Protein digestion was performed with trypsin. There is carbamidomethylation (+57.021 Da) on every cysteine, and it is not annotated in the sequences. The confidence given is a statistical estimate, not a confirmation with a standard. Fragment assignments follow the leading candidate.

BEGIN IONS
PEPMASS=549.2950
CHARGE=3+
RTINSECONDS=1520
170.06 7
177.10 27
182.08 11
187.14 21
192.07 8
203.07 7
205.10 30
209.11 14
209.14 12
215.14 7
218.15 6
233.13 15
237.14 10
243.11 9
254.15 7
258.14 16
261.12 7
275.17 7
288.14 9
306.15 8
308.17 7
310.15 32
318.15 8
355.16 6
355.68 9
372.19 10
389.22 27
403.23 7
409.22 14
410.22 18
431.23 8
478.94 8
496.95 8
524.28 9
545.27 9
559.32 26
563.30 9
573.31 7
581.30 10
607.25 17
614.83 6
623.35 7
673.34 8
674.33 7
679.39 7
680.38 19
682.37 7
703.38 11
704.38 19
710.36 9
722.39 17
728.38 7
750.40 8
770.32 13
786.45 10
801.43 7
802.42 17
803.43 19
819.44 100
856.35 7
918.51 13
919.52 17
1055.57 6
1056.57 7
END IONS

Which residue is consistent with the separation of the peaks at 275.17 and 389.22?
Difference 114.05, in line with asparagine (N) (residue mass 114.04).

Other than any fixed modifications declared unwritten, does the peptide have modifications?
None.

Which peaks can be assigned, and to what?
177.10 a2, 187.14 int. TI-CO, 205.10 b2, 209.11 int. AH, 209.14 int. HV-CO, 215.14 int. TI, 233.13 int. PY-CO, 237.14 int. HV, 243.11 int. NQ, 258.14 y2-NH3, 261.12 int. PY, 275.17 y2, 288.14 b3-H2O, 306.15 b3, 308.17 int. AHV, 310.15 int. TAH, 318.15 int. PYG, 355.68 b7-H2O++, 372.19 y3-NH3, 389.22 y3, 409.22 int. TAHV, 410.22 y7++, 431.23 int. PYGI, 559.32 y5, 573.31 b6-H2O, 710.36 b7-H2O, 722.39 y6, 728.38 b7, 819.44 y7, 918.51 y8, 1055.57 y9, 1056.57 y9 M+1

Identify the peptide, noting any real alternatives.
#1 FGTITAHVPYGINQK, probability 0.99

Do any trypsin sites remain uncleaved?
Count: 0.

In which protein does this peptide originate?
5'-nucleotidase, cytosolic IB (NT5C1B, M3YQF0, Mustela putorius), residues 616 to 630.